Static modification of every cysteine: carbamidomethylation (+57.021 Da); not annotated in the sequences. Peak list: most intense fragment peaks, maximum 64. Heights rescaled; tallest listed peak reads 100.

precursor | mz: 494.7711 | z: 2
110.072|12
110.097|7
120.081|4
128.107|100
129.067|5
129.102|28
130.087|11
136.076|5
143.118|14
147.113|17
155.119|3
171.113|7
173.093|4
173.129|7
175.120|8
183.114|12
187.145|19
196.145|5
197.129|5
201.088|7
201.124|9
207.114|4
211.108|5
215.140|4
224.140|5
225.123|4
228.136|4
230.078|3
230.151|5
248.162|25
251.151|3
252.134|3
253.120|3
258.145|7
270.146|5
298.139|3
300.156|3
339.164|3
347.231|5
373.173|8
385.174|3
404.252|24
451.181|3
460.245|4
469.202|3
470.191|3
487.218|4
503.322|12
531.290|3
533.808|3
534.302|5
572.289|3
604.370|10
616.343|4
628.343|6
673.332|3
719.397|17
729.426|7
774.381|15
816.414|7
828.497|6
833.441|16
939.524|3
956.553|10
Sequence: [Acetyl]-LNDTVGVTK - very likely, 85%
Modifications: acetylation on the N-terminus
Elemental formula: C42H73N11O16
Calculated monoisotopic mass: 987.5237 Da
Cleavages seen: 8 of 8
From protein: Laminin subunit alpha-3 (LAMA3, Q16787)
Residues: 2750-2758
Species: Homo sapiens
Measured neutral mass: 987.528 Da
Order taken from the database: none
Peak assignments:
mz,ion
147.113,y1+
248.162,y2+
347.231,y3+
404.252,y4+
503.322,y5+
604.370,y6+
719.397,y7+
833.441,y8+
270.146,b2+
385.174,b3+
129.102,y1-H2O+
130.087,y1-NH3+
230.151,y2-H2O+
816.414,y8-NH3+
252.134,b2-H2O+
253.120,b2-NH3+
128.107,a1+
173.129,internal TV-CO
183.114,internal TV-H2O
201.124,internal TV
230.078,internal ND
258.145,internal TVG
373.173,internal DTVG

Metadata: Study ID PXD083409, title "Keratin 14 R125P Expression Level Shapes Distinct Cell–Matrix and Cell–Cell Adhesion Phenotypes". The analysed material came from Homo sapiens. Cells grown 72 h, crosslinked with DTBP, lysed in RIPA, cell bodies washed off, adhesion complexes scraped, acetone-precipitated, in-gel trypsin digested; nanoLC-MS/MS (UltiMate 3000, Q Exactive HF, 60 min gradient), Mascot/Scaffold spectral counting. Conditions of this sample: material: integrin adhesion complexes from keratinocytes; time: 72 h culture; extract: DTBP-crosslinked integrin adhesion complex isolation, in-gel trypsin digestion. The proteins underwent trypsin digestion. Data were collected on Q Exactive HF.